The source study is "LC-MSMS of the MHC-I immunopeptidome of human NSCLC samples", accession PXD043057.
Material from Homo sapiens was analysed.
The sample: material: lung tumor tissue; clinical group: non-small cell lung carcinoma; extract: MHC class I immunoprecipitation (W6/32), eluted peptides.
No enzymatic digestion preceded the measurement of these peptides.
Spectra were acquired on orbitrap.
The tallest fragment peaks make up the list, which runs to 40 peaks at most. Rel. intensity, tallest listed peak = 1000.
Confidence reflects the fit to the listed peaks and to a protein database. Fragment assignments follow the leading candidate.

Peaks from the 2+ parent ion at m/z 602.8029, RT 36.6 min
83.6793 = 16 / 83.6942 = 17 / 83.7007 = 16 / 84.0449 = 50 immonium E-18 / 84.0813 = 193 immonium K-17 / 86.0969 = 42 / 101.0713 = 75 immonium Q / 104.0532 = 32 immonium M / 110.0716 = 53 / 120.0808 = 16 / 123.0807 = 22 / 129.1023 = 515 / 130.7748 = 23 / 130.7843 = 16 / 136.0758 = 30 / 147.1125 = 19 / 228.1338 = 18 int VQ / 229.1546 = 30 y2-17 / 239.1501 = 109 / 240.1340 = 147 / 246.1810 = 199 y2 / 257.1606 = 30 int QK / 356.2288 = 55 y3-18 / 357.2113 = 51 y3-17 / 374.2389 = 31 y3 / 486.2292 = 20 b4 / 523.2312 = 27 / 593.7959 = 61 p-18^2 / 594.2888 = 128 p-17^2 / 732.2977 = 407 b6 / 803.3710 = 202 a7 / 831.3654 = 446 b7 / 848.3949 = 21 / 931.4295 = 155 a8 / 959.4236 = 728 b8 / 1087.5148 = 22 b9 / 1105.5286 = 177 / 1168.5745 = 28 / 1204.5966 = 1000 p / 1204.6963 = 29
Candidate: REAEDMVQKV, probability 99%
Mods: none; Chemical formula: C49H85N15O18S; Error: -0.4 ppm; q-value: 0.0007; Measured neutral mass: 1203.591 Da